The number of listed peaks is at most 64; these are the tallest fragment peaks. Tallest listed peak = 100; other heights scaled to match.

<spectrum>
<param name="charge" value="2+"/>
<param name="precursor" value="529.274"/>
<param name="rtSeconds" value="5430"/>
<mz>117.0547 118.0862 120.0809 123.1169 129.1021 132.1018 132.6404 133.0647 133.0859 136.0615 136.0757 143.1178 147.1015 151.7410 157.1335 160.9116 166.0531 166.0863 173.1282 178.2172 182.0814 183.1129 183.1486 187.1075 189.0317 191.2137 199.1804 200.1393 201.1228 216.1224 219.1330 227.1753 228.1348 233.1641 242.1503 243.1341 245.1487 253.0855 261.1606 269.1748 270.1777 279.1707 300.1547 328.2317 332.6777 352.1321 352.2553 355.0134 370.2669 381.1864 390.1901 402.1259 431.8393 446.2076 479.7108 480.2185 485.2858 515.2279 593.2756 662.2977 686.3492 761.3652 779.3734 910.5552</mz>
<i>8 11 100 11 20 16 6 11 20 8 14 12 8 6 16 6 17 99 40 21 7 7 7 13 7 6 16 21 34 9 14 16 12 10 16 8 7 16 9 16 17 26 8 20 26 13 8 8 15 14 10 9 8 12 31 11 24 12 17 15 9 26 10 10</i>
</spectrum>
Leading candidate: IQGM(+15.99)FVSLF [99%]
Bonds covered: 5 of 8
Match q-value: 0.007
Protein: Etoposide-induced protein 2.4 homolog (EI24, O14681)
Protein positions: 186-194
Taxon: Homo sapiens
Residues whose order the peaks leave open: I1-Q2, G3-M4, V6-S7
Annotated peaks:
- F immonium, 120.0809
- y1+, 166.0863
- b2+, 242.1503
- y2-H2O+, 261.1606
- y2+, 279.1707
- int. GM(+15.99)F, 352.1321
- b4+, 446.2076
- b5+, 593.2756
- b7-H2O+, 761.3652
- b7+, 779.3734

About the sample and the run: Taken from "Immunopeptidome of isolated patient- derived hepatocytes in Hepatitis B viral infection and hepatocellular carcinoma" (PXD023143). The origin of the sample is Homo sapiens. Sample details: extract: HLA-I bound peptides (immunoprecipitation). The workflow contained no protease digestion step. The measurements used Orbitrap Fusion Lumos as the mass spectrometer and HCD for fragmentation.